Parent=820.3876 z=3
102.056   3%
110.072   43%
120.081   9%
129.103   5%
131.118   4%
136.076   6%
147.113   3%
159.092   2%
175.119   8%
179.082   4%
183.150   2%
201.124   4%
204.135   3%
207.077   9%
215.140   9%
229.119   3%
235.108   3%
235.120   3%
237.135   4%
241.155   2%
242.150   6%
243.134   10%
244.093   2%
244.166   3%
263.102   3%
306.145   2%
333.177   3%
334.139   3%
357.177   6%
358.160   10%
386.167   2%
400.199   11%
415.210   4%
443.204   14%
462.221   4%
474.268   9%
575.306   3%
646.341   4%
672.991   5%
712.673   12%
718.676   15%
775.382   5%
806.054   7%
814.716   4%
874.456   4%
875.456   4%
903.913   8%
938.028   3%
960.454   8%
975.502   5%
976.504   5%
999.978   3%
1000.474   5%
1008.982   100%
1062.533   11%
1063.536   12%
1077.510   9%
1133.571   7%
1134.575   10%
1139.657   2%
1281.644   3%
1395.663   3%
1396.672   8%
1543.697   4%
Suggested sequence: [Carbamyl]-YVHPLTEEAIEEMERDGLER (0.90)
Molecular formula: C104H163N29O38S; Theoretical neutral mass: 2458.1435 Da; Mass error: -1.0 ppm; Backbone bonds with an ion: 7 of 19; Source protein: Ferrochelatase, mitochondrial (FECH, P22830); Measured neutral mass: 2458.141 Da
Interpreted peaks: y1 175.119 | y4 474.268 | y15^2+ 903.913 | y16^2+ 960.454 | y17^2+ 1008.982 | y17^3+ 672.991 | y18^2+ 1077.510 | y18^3+ 718.676 | b1 207.077 | b2 306.145 | b3 443.204 | y17-18^2+ 999.978 | y17-17^2+ 1000.474 | a1 179.082 | a3 415.210 | prec-17^3+ 814.716 | int. LT 215.140 | int. HP 235.120 | int. VH 237.135 | int. IE 243.134 | imm E 102.056 | imm H 110.072 | imm Y 136.076

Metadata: Sample source (organism): Homo sapiens. Sample details: material: kidney tissue; method: LC-MS/MS, Q Exactive HF. The digestion used trypsin. The fragmentation method was HCD.